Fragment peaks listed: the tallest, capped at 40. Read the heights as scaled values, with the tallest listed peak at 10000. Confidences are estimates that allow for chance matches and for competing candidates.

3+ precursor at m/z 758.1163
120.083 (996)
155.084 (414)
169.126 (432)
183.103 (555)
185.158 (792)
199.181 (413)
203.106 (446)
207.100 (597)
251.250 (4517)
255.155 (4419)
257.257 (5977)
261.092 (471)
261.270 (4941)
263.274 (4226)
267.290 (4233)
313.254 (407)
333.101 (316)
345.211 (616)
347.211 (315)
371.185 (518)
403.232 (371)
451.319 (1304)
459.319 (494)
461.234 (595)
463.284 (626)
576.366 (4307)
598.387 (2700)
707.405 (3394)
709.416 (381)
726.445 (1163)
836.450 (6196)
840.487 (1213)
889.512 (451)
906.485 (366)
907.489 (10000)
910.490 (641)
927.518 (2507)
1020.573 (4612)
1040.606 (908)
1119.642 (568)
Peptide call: [TMTpro]-SALMEALVLISNQFK[TMTpro], almost certain
PTMs: a TMTpro tag on the N-terminus and a TMTpro tag on K15; Monoisotopic mass: 2271.3158 Da; Bonds covered: 13 of 14; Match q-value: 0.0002; Measured neutral mass: 2271.327 Da; Order not shown by the fragments: S1-A2
Interpreted peaks: 120.083 is imm F, 261.092 is int ME, 451.319 is y1, 463.284 is b2, 576.366 is b3, 598.387 is y2, 707.405 is b4, 709.416 is y3-NH3, 726.445 is y3, 836.450 is b5, 840.487 is y4, 907.489 is b6, 910.490 is y5-NH3, 927.518 is y5, 1020.573 is b7, 1040.606 is y6, 1119.642 is b8

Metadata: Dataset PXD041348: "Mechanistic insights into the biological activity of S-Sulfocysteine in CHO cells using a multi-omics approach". The sample was prepared from Cricetulus griseus. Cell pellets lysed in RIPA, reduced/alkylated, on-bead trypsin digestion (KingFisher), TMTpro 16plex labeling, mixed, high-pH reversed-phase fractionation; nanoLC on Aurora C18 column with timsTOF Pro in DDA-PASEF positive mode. Recorded for this sample: run type: fraction series; strain: CHO-K1 GS; material: cells; extract: tryptic peptides, high pH reversed-phase fraction; fraction: fraction 4. The protease here was trypsin. The instrument in this experiment was timsTOF Pro.